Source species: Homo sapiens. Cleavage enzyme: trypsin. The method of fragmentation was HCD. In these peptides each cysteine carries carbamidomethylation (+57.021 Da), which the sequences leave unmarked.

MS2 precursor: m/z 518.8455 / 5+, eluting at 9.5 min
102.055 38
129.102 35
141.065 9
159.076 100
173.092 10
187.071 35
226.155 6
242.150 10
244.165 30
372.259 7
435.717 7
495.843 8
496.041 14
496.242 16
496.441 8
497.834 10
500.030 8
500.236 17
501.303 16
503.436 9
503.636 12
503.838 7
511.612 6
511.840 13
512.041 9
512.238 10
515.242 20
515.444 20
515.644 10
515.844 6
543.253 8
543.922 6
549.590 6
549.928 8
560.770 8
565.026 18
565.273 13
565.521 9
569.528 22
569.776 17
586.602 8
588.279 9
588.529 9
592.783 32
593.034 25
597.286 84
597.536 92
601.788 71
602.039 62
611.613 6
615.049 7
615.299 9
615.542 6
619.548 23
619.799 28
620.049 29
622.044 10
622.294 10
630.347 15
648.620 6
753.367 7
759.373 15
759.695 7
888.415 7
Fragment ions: 244.165 -> y2 +PK | 372.259 -> y3 +K | 501.303 -> y4 +E | 630.347 -> y5 +E | 888.415 -> y7 +EE | 549.590 -> y13+++ | 187.071 -> b2 +DA | 129.102 -> y1-H2O | 226.155 -> y2-H2O | 242.150 -> y4-H2O++ | 435.717 -> y7-H2O++ | 500.236 -> y8-H2O++ | 159.076 -> a2 | 515.242 -> precursor-H2O^5 | 515.444 -> precursor-NH3^5 | 102.055 -> imm. E | 515.644 -> precursor-NH3^5 13C | 515.844 -> precursor-NH3^5 13C2 | 549.928 -> y13+++ 13C
Hits:
1. DAEENKKEDKEKEEEEEEKPK: 90%
Intensity explained: 33%
Cleavages seen: 7 of 20
From protein: Caldesmon (CALD1, Q05682)
Residues: 179-199
Protein's organism: Homo sapiens
Observed mass: 2589.191 Da